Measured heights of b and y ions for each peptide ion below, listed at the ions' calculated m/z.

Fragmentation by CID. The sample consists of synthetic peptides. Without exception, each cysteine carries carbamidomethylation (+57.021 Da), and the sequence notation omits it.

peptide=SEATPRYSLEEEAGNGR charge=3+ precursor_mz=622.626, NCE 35
217.082[80] [b2]
232.140[20] [y2]
288.119[30] [b3]
346.183[50] [y3]
366.667[20] [y7²⁺]
389.167[90] [b4]
403.205[549] [y4]
431.188[20] [y8²⁺]
446.712[10] [b8²⁺]
474.242[340] [y5]
487.731[20] [y9²⁺]
503.254[40] [b9²⁺]
567.775[100] [b10²⁺]
603.284[180] [y6]
612.778[20] [y11²⁺]
632.296[70] [b11²⁺]
642.321[10] [b6]
690.829[40] [y12²⁺]
696.818[450] [b12²⁺]
732.327[549] [y7]
739.355[539] [y13²⁺]
760.847[90] [b14²⁺]
789.879[220] [y14²⁺]
805.384[20] [b7]
817.868[50] [b15²⁺]
825.398[999] [y15²⁺]
846.379[10] [b16²⁺]
861.370[50] [y8]
892.416[20] [b8]
1005.500[80] [b9]
1134.543[60] [b10]
1263.585[10] [b11]

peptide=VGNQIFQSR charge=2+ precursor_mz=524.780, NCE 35
175.119[20] [y1]
262.151[160] [y2]
271.140[60] [b3]
390.210[230] [y3]
399.199[140] [b4]
446.735[210] [y7²⁺]
475.246[60] [y8²⁺]
512.283[280] [b5]
537.278[999] [y4]
650.362[470] [y5]
659.351[70] [b6]
778.421[130] [y6]
787.410[70] [b7]
874.442[10] [b8]
892.464[30] [y7]
949.485[60] [y8]

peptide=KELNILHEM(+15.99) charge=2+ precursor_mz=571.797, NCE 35
166.053[60] [y1]
258.145[100] [b2]
295.096[220] [y2]
371.229[160] [b3]
424.753[260] [b7²⁺]
432.155[939] [y3]
485.272[60] [b4]
489.274[939] [b8²⁺]
545.239[959] [y4]
598.356[400] [b5]
658.323[260] [y5]
711.440[539] [b6]
772.366[420] [y6]
848.499[839] [b7]
885.450[939] [y7]
977.541[320] [b8]
1014.492[999] [y8]

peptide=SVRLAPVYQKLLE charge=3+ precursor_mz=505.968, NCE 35
148.060[30] [y1]
261.145[60] [y2]
264.169[10] [b5²⁺]
312.695[250] [b6²⁺]
362.229[140] [b7²⁺]
374.229[20] [y3]
397.226[200] [y6²⁺]
443.761[140] [b8²⁺]
456.293[30] [b4]
495.287[340] [y8²⁺]
527.330[250] [b5]
530.805[20] [y9²⁺]
571.838[50] [b10²⁺]
628.380[360] [b11²⁺]
630.382[120] [y5]
665.398[20] [y11²⁺]
684.922[999] [b12²⁺]
714.932[10] [y12²⁺]
723.451[140] [b7]
793.445[160] [y6]
886.515[10] [b8]
892.514[10] [y7]

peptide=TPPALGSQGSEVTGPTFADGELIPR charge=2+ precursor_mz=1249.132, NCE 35
385.256[30] [y3]
480.282[50] [b5]
498.340[70] [y4]
537.303[20] [b6]
624.335[20] [b7]
627.382[20] [y5]
684.404[509] [y6]
752.394[60] [b8]
799.431[150] [y7]
809.415[30] [b9]
870.468[230] [y8]
896.447[30] [b10]
1009.495[30] [y20²⁺]
1017.536[130] [y9]
1025.490[130] [b11]
1066.037[60] [y21²⁺]
1118.584[30] [y10]
1124.558[370] [b12]
1150.082[470] [y23²⁺]
1198.608[300] [y24²⁺]
1215.637[370] [y11]
1225.606[220] [b13]
1272.658[879] [y12]
1282.627[80] [b14]
1373.706[999] [y13]
1472.774[380] [y14]
1480.728[40] [b16]
1601.817[160] [y15]
1627.796[110] [b17]
1688.849[160] [y16]
1698.833[80] [b18]
1745.870[440] [y17]
1813.860[370] [b19]
1873.929[100] [y18]
1960.961[130] [y19]

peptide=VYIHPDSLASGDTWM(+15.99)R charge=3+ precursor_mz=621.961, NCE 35
263.139[50] [b2]
305.671[30] [b5²⁺]
322.154[60] [y2]
362.658[30] [y5²⁺]
363.184[20] [b6²⁺]
376.223[30] [b3]
391.169[80] [y6²⁺]
434.685[390] [y7²⁺]
463.243[100] [b8²⁺]
470.203[190] [y8²⁺]
498.761[320] [b9²⁺]
508.234[260] [y3]
513.282[120] [b4]
526.745[40] [y9²⁺]
542.277[300] [b10²⁺]
570.261[40] [y10²⁺]
570.788[190] [b11²⁺]
609.281[170] [y4]
610.335[999] [b5]
676.301[80] [y12²⁺]
678.825[200] [b13²⁺]
724.308[270] [y5]
725.362[90] [b6]
744.830[20] [y13²⁺]
771.865[60] [b14²⁺]
781.330[360] [y6]
801.372[100] [y14²⁺]
812.394[120] [b7]
845.383[120] [b15²⁺]
868.362[340] [y7]
925.478[210] [b8]
939.399[60] [y8]
996.515[300] [b9]
1083.547[50] [b10]
1140.568[20] [b11]
1255.595[20] [b12]

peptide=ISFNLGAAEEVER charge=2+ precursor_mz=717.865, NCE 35
304.162[60] [y2]
403.230[50] [y3]
462.235[150] [b4]
487.251[20] [y9²⁺]
532.273[120] [y4]
544.273[50] [y10²⁺]
575.319[180] [b5]
617.807[250] [y11²⁺]
632.340[30] [b6]
661.315[260] [y5]
703.377[70] [b7]
732.352[350] [y6]
774.414[30] [b8]
803.389[200] [y7]
860.411[999] [y8]
903.457[40] [b9]
973.495[170] [y9]
1032.500[20] [b10]
1087.538[130] [y10]
1131.568[30] [b11]
1234.606[30] [y11]
1260.611[20] [b12]
1321.638[10] [y12]